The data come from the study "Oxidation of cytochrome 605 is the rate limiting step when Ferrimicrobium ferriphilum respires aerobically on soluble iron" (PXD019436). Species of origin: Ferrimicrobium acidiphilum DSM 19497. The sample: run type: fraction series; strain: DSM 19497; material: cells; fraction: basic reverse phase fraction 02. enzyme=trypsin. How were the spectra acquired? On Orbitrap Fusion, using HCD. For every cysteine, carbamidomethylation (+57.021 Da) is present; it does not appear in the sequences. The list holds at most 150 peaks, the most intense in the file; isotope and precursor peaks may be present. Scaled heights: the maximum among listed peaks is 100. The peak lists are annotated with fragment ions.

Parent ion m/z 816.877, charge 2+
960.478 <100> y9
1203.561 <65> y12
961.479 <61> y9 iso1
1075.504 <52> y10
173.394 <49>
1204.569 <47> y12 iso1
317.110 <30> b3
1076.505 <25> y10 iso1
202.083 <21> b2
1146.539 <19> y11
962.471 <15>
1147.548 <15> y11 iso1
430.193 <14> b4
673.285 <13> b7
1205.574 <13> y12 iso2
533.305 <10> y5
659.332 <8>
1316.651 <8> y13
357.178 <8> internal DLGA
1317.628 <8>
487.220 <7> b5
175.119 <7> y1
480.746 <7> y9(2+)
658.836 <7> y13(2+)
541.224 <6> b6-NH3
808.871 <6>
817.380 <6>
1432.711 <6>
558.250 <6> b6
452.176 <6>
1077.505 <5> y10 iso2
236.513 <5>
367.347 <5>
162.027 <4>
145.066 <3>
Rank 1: NSDLGAN(deam)PTNDGSTIR (99%)
PTMs: deamidation on N7; Elemental formula: C64H105N21O29; Theoretical neutral mass: 1631.7387 Da; Explained intensity: 82%; Cleavages seen: 8 of 15; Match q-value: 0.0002; Source protein: Ribosome-recycling factor (frr, A0A0D8FWE9); Organism: Ferrimicrobium acidiphilum; Observed mass: 1631.739 Da